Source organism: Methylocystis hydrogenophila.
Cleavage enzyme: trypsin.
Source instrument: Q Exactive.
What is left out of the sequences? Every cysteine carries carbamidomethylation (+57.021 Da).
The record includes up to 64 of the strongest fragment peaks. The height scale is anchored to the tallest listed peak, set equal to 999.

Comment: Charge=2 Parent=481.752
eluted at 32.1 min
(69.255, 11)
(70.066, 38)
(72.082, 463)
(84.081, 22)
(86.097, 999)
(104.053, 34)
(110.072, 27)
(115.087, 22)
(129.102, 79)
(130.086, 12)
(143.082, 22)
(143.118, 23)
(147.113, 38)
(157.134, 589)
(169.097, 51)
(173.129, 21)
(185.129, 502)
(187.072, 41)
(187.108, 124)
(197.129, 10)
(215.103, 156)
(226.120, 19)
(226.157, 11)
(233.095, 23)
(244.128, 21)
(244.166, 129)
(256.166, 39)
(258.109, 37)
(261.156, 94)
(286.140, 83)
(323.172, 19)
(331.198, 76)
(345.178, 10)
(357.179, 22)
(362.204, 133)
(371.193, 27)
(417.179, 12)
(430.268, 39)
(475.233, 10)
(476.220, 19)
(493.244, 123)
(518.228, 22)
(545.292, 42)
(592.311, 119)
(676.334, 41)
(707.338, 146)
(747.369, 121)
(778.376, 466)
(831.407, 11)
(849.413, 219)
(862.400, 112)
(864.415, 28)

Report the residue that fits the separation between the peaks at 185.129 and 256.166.
The gap comes to 71.037. The residue that fits is alanine (A), residue mass 71.037.

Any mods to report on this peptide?
No reportable modification.

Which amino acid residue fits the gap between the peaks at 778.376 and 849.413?
Spacing 71.037 -> alanine (A), residue mass 71.037.

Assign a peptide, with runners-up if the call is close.
LAADVMTNK [99%]

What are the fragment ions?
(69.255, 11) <n/a>
(70.066, 38) <n/a>
(72.082, 463) <V immonium>
(84.081, 22) <K-NH3 immonium>
(86.097, 999) <L/I immonium>
(104.053, 34) <M immonium>
(110.072, 27) <n/a>
(115.087, 22) <int. AA-CO>
(129.102, 79) <y1-H2O>
(130.086, 12) <y1-NH3>
(143.082, 22) <int. AA>
(143.118, 23) <n/a>
(147.113, 38) <y1>
(157.134, 589) <a2>
(169.097, 51) <n/a>
(173.129, 21) <n/a>
(185.129, 502) <b2>
(187.072, 41) <int. AD>
(187.108, 124) <n/a>
(197.129, 10) <n/a>
(215.103, 156) <n/a>
(226.120, 19) <n/a>
(226.157, 11) <n/a>
(233.095, 23) <int. MT>
(244.128, 21) <y2-NH3>
(244.166, 129) <n/a>
(256.166, 39) <b3>
(258.109, 37) <int. AAD>
(261.156, 94) <y2>
(286.140, 83) <n/a>
(323.172, 19) <n/a>
(331.198, 76) <n/a>
(345.178, 10) <y3-NH3>
(357.179, 22) <int. AADV>
(362.204, 133) <y3>
(371.193, 27) <b4>
(417.179, 12) <n/a>
(430.268, 39) <n/a>
(475.233, 10) <y4-H2O>
(476.220, 19) <y4-NH3>
(493.244, 123) <y4>
(518.228, 22) <n/a>
(545.292, 42) <n/a>
(592.311, 119) <y5>
(676.334, 41) <n/a>
(707.338, 146) <y6>
(747.369, 121) <n/a>
(778.376, 466) <y7>
(831.407, 11) <y8-H2O>
(849.413, 219) <y8>
(862.400, 112) <n/a>
(864.415, 28) <n/a>
Likely co-fragmented peptide: VDAMDVSPK/2 at m/z 481.24, with 215.10 -> b2, 244.17 -> y2, 286.14 -> b3, 331.20 -> y3, 417.18 -> b4, 430.27 -> y4, 545.29 -> y5, 676.33 -> y6, 747.37 -> y7, 862.40 -> y8